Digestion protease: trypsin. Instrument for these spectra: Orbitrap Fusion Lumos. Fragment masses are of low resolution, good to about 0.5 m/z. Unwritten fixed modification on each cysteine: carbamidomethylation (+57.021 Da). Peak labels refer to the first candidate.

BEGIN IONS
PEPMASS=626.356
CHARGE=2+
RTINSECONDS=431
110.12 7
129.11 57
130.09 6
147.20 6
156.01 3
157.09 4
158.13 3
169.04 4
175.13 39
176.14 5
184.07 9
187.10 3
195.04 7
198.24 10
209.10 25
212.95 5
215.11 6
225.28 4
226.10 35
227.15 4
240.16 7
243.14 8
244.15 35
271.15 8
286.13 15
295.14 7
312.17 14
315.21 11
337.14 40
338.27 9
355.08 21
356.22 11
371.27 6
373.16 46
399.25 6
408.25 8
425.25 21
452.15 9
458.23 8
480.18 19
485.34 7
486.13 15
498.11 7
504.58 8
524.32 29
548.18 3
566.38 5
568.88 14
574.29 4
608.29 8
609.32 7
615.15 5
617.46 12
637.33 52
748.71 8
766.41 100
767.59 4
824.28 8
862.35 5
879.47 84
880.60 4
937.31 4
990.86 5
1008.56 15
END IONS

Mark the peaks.
110.12 imm(H); 157.09 y1-H2O; 175.13 y1; 226.10 b2-H2O; 244.15 b2; 295.14 y2-NH3; 312.17 y2; 355.08 b3-H2O; 373.16 b3; 408.25 y3-NH3; 425.25 y3; 458.23 a4; 486.13 b4; 524.32 y4; 568.88 y9(2+); 615.15 b5; 617.46 precursor-H2O(2+); 637.33 y5; 766.41 y6; 767.59 y6 isotope; 879.47 y7; 880.60 y7 isotope; 1008.56 y8

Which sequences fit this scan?
DKEIELVIHR
Estimated probability: 0.99

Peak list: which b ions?
b2, b3, b4 and b5.

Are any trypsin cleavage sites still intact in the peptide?
The enzyme failed to cut after K2, giving a count of 1.

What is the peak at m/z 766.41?
The peak at m/z 766.41 is assigned to y6, which represents the last 6 residues (ELVIHR), charge 1+.

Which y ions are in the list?
y1, y2, y3, y4, y5, y6, y7, y8 and y9.